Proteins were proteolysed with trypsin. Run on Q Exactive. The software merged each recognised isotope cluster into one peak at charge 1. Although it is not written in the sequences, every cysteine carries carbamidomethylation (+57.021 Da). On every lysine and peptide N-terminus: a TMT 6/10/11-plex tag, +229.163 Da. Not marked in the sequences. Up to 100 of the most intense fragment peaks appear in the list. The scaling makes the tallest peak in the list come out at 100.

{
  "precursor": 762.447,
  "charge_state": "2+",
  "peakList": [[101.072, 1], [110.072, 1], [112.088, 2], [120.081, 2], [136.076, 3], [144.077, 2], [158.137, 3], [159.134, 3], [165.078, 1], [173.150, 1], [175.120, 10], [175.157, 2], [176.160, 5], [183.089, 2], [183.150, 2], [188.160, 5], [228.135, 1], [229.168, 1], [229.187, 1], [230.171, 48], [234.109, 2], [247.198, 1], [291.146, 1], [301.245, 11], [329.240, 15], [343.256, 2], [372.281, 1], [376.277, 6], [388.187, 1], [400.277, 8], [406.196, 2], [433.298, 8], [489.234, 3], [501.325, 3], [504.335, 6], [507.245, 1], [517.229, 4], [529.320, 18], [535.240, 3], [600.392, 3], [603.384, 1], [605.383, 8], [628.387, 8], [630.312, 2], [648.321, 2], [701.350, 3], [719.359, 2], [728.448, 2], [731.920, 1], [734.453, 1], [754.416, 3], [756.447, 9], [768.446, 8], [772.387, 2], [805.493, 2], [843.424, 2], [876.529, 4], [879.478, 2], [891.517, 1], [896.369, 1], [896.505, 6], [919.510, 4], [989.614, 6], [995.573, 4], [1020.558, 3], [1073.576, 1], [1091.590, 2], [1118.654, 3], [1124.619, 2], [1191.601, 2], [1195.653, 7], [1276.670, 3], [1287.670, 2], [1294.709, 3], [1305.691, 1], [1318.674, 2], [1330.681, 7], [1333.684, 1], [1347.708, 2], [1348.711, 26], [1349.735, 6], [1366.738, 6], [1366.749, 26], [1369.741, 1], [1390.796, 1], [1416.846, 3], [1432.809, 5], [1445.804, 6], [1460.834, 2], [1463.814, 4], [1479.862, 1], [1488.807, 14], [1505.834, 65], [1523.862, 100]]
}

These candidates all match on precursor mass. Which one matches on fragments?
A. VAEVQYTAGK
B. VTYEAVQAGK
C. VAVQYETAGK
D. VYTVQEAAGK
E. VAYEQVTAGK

Candidate A. b and y ions matched in the spectrum: 17 for A, 7 for B, 11 for C, 7 for D and 11 for E.

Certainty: 0.99
Annotation:
immonium Q 101.07
immonium Y 136.08
intact tag 230.17
a1 301.25
b1 329.24
a2 372.28
y1 376.28
b2 400.28
y2 433.30
a3 501.33
y3 504.34
b3 529.32
a4 600.39
y4 605.38
b4 628.39
a5 728.45
b5 756.45
y5 768.45
y6-NH3 879.48
a6 891.52
y6 896.51
b6 919.51
y7 995.57
b7 1020.56
b8-H2O 1073.58
b8 1091.59
y8 1124.62
y9 1195.65